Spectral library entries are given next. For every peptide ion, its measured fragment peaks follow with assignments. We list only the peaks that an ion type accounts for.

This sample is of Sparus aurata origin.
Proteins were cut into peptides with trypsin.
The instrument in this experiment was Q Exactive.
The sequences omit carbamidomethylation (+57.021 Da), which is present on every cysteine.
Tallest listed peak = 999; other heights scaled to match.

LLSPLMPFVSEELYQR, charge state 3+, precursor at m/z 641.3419
Mz: 136.075 abundance: 286 assignment: imm. Y / Mz: 157.097 abundance: 55 assignment: int SP-CO / Mz: 169.096 abundance: 71 assignment: int VS-H2O / Mz: 173.128 abundance: 49 assignment: int LS-CO / Mz: 175.118 abundance: 295 assignment: y(1)
Mz: 183.112 abundance: 47 assignment: int LS-H2O / Mz: 183.148 abundance: 169 assignment: int PL-CO / Mz: 185.091 abundance: 102 assignment: int SP / Mz: 187.107 abundance: 45 assignment: int VS / Mz: 189.086 abundance: 122 assignment: int SE-CO
Mz: 199.071 abundance: 49 assignment: int SE-H2O / Mz: 199.180 abundance: 465 assignment: a(2) / Mz: 201.123 abundance: 87 assignment: int LS / Mz: 211.143 abundance: 270 assignment: int PL / Mz: 217.081 abundance: 168 assignment: int SE
Mz: 217.133 abundance: 273 assignment: int PF-CO / Mz: 227.174 abundance: 248 assignment: b(2) / Mz: 245.128 abundance: 307 assignment: int PF / Mz: 280.164 abundance: 71 assignment: int LSP-H2O / Mz: 286.150 abundance: 93 assignment: y(2)-NH3
Mz: 292.128 abundance: 49 assignment: int YQ / Mz: 298.175 abundance: 328 assignment: int LSP / Mz: 303.176 abundance: 175 assignment: y(2) / Mz: 314.206 abundance: 90 assignment: b(3) / Mz: 342.183 abundance: 136 assignment: int PLM
Mz: 344.196 abundance: 111 assignment: int PFV / Mz: 346.123 abundance: 93 assignment: int SEE / Mz: 376.167 abundance: 49 assignment: int MPF / Mz: 411.259 abundance: 68 assignment: b(4) / Mz: 429.215 abundance: 114 assignment: int SPLM
Mz: 431.229 abundance: 54 assignment: int PFVS / Mz: 449.212 abundance: 56 assignment: y(3)-NH3 / Mz: 466.239 abundance: 466 assignment: y(3) / Mz: 524.342 abundance: 100 assignment: b(5) / Mz: 579.323 abundance: 399 assignment: y(4)
Mz: 586.302 abundance: 53 assignment: int PLMPF / Mz: 634.318 abundance: 49 assignment: y(10)++ / Mz: 637.372 abundance: 98 assignment: b(6)-H2O / Mz: 655.381 abundance: 206 assignment: b(6) / Mz: 689.308 abundance: 45 assignment: int PFVSEE
Mz: 708.364 abundance: 493 assignment: y(5) / Mz: 819.398 abundance: 50 assignment: y(6)-H2O / Mz: 837.407 abundance: 266 assignment: y(6) / Mz: 899.505 abundance: 58 assignment: b(8) / Mz: 906.427 abundance: 76 assignment: y(7)-H2O
Mz: 924.438 abundance: 999 assignment: y(7) / Mz: 1023.507 abundance: 317 assignment: y(8) / Mz: 1170.573 abundance: 134 assignment: y(9) / Mz: 1267.627 abundance: 423 assignment: y(10) / Mz: 1398.664 abundance: 49 assignment: y(11)
Confidence: almost certain